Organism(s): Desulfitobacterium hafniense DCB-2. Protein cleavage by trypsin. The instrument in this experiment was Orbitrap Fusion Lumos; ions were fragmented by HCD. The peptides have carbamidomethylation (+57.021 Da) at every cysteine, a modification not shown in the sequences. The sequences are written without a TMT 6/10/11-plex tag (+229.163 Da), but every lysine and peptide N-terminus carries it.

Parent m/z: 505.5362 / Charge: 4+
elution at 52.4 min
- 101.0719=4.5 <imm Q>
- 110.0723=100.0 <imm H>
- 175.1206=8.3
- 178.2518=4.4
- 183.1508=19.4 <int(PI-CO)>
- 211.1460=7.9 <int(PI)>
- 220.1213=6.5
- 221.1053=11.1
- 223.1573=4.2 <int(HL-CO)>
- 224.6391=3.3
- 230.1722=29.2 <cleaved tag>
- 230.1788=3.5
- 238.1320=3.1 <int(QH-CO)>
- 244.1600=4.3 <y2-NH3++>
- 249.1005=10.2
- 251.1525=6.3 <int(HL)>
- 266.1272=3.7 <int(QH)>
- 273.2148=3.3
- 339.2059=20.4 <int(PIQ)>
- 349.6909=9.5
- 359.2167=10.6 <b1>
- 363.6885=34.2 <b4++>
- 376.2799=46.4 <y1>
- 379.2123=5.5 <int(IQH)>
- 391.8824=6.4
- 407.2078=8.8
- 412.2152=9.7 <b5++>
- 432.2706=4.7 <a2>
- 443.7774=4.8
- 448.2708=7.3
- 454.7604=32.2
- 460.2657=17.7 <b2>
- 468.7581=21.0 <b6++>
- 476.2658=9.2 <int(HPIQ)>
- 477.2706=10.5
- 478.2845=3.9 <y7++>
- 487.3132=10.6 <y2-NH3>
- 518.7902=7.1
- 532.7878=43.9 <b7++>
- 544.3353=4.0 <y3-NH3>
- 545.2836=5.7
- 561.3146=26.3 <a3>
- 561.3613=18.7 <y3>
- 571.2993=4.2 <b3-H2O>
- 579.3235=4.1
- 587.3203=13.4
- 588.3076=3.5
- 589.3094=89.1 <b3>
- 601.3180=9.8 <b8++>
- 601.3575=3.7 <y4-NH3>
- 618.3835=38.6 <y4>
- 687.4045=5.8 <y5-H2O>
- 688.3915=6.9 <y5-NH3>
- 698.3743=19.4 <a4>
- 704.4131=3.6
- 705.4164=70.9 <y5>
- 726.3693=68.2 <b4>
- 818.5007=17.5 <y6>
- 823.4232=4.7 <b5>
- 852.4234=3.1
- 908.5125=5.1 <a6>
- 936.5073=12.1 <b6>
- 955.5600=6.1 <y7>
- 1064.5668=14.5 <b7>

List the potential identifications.
ETEHPIQHLSGGQK
Estimated probability: 99%
Runners-up: none

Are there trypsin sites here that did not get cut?
Zero.

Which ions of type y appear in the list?
y1, y3, y4, y5, y6 and y7.

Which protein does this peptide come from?
ABC transporter related (Dhaf_2470, B8FU84), residues 149 to 162.